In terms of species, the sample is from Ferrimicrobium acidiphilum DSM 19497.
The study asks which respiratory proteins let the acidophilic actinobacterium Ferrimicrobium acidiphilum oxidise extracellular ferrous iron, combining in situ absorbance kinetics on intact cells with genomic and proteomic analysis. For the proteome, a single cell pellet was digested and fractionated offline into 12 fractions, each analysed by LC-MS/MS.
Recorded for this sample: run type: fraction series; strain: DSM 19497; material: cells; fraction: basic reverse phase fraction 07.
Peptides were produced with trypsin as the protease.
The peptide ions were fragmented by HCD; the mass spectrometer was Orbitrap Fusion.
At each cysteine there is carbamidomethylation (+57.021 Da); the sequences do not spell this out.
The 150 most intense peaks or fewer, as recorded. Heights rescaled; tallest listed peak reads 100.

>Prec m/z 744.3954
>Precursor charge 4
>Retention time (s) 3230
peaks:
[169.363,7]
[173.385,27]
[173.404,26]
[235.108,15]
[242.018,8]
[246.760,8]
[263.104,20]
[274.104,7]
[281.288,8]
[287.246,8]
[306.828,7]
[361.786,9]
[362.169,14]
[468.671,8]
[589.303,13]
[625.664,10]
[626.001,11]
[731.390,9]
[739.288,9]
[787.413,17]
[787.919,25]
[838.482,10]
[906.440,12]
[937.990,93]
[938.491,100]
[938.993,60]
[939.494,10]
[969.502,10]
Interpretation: DFVLNPLSTLPGFPTLTAAIATYEHASK
Chance of being right: 60%
Not ruled out: none of these (40%)
Observed mass: 2973.552 Da
Peak assignments: 906.440 -> y8; 787.413 -> y15^2; 937.990 -> y18^2; 625.664 -> y18^3; 263.104 -> b2; 362.169 -> b3; 589.303 -> b5; 969.502 -> b9-18; 235.108 -> a2; 626.001 -> y18^3 13C; 787.919 -> y15^2 13C; 938.491 -> y18^2 13C; 938.993 -> y18^2 13C2; 939.494 -> y18^2 13C3